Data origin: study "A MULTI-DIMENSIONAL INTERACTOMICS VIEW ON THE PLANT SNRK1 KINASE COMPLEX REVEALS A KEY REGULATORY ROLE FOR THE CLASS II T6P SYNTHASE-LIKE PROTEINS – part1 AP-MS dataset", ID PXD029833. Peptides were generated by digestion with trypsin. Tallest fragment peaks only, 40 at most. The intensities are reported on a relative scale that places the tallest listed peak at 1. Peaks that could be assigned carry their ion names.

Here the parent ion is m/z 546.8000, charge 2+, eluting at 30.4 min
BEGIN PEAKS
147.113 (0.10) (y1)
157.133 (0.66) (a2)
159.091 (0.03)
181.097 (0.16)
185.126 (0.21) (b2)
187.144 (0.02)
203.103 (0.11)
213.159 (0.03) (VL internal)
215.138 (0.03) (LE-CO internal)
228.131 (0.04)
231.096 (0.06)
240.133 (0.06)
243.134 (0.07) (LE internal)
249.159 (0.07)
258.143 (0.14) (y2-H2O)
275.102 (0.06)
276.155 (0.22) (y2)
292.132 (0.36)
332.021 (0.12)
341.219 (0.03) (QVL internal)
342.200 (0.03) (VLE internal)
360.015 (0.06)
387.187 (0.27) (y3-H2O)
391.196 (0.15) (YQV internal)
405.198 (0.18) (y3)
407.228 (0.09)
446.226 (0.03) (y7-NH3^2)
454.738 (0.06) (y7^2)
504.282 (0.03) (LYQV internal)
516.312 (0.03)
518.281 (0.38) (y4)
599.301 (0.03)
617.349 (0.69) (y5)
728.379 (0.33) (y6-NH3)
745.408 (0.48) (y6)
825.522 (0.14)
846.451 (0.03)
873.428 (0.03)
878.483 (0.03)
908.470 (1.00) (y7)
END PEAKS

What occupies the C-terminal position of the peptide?
Residue: lysine (K).

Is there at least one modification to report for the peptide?
Nope.

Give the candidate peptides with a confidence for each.
ALYQVLEEK
Confidence: 99%

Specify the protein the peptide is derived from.
Spliceosome associated protein-like (F17L22.120, Q9SVT1), residues 553 to 561 (not unique: other genes encoding it, 7).

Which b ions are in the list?
b2.

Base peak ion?
m/z 908.470 is due to y7, that is, the last 7 residues (YQVLEEK), charge 1+.